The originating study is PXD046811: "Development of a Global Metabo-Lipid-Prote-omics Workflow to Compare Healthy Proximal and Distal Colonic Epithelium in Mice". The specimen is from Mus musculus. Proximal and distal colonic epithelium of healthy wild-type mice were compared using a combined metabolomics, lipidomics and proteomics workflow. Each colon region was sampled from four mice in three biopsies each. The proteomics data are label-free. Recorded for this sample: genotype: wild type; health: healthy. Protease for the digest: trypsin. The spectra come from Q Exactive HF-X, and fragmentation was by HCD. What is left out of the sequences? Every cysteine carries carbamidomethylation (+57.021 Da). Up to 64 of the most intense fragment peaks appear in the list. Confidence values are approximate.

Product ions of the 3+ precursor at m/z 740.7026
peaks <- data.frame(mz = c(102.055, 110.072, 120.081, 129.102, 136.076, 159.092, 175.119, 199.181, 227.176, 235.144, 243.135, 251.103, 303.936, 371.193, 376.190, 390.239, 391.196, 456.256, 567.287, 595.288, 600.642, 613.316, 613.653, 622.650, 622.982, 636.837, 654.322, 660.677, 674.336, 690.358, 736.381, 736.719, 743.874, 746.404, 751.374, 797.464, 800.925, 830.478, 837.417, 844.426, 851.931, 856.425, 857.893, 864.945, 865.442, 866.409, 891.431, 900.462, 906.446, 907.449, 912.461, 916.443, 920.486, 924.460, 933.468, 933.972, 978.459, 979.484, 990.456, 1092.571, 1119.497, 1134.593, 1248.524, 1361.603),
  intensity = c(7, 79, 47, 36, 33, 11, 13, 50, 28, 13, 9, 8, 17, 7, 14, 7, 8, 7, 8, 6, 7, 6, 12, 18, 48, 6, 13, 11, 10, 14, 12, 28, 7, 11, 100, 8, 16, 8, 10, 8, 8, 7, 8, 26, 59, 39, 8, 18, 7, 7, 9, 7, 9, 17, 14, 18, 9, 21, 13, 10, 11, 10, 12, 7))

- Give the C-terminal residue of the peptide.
  Lysine [K].

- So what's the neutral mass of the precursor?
  First m/z − 1.00728, then × 3: 2219.086 Da.

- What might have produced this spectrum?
  LLYVQELLEEGQMDQFHK
Assignment confidence: 99%

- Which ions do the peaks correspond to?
  102.055	immonium E
110.072	immonium H
120.081	immonium F
129.102	y1-H2O+
136.076	immonium Y
199.181	a2+
227.176	b2+
371.193	QEL internal
390.239	b3+
391.196	YVQ internal
674.336	y5+
746.404	b6+
857.893	y14-NH3++
866.409	y14++
990.456	y8+
1119.497	y9+
1248.524	y10+
1361.603	y11+

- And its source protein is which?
  Actin-related protein 5 (Actr5, Q80US4), residues 327 to 344.

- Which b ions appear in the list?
  b2, b3 and b6.

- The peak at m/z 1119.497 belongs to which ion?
  mz=1119.497; ion=y9+; description=the last 9 residues (EGQMDQFHK), charge 1+